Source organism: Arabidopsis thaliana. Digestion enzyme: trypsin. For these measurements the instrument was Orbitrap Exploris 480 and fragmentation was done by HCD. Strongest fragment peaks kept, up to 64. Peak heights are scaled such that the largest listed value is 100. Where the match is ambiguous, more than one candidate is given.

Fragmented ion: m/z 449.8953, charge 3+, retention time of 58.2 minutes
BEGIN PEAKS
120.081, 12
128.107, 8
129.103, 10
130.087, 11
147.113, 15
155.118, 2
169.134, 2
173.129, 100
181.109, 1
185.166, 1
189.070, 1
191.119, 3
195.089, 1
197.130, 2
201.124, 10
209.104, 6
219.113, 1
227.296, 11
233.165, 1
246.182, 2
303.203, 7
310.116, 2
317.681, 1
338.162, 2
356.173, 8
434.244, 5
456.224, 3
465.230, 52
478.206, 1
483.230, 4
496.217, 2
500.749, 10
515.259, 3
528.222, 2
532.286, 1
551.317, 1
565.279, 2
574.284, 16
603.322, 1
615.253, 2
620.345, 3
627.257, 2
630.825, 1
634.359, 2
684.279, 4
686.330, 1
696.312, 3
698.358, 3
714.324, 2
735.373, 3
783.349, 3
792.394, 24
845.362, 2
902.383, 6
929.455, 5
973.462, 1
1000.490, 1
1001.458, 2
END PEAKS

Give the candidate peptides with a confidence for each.
SIFAHGDSVMGVK
Probability correct: 99%

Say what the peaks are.
immonium F 120.081 | y1-H2O+ 129.103 | y1-NH3+ 130.087 | y1+ 147.113 | a2+ 173.129 | internal-AH-CO 181.109 | internal-MG 189.070 | internal-FA-CO 191.119 | internal-HG 195.089 | b2+ 201.124 | internal-AH 209.104 | internal-FA 219.113 | y2+ 246.182 | y3+ 303.203 | internal-HGD 310.116 | internal-FAH 356.173 | y4+ 434.244 | y9-H2O++ 456.224 | y9++ 465.230 | y10++ 500.749 | y11-H2O++ 565.279 | y11++ 574.284 | y6-NH3+ 603.322 | y6+ 620.345 | y12++ 630.825 | y7+ 735.373 | y8+ 792.394 | y9+ 929.455 | y10+ 1000.490